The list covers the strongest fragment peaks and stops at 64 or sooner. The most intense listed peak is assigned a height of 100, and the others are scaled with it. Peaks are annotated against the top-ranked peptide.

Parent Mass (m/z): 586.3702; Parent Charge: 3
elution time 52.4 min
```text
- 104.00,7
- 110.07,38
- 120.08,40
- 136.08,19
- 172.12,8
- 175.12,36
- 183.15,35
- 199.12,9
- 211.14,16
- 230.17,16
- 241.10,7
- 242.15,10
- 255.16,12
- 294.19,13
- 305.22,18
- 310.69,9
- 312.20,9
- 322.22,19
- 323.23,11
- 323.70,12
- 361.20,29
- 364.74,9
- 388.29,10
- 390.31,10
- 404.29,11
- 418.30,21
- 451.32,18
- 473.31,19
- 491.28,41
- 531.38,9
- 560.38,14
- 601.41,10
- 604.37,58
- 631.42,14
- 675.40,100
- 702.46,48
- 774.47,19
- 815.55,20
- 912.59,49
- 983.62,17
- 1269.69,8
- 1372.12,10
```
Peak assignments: 175.12: y1 +R, 601.41: y5, 702.46: y6 +T, 815.55: y7 +L, 912.59: y8 +P, 983.62: y9 +A, 491.28: b2 +[+304.2071]-AD, 604.37: b3 +I, 675.40: b4 +A, 774.47: b5 +V, 183.15: int. PL-CO, 211.14: int. PL, 242.15: int. AVA, 294.19: int. PLT-H2O, 312.20: int. PLT, 305.22: intact tag
Call: [+304.2071]-ADIAVAPLTITLVR, probability 0.99
Mods: a TMTpro tag on the N-terminus
Formula: C74[13C]7H142N18[15N]2O22
Calculated monoisotopic mass: 1756.0783 Da
Share of listed intensity explained: 56%
Species: Mus musculus
Measured neutral mass: 1756.089 Da
Stretches of unproven order: A1-D2, I10-V13

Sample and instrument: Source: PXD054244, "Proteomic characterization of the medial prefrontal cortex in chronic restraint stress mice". Species of origin: Mus musculus. Experimental condition: material: medial prefrontal cortex. Digestion enzyme: trypsin. Spectra from Orbitrap Fusion Lumos.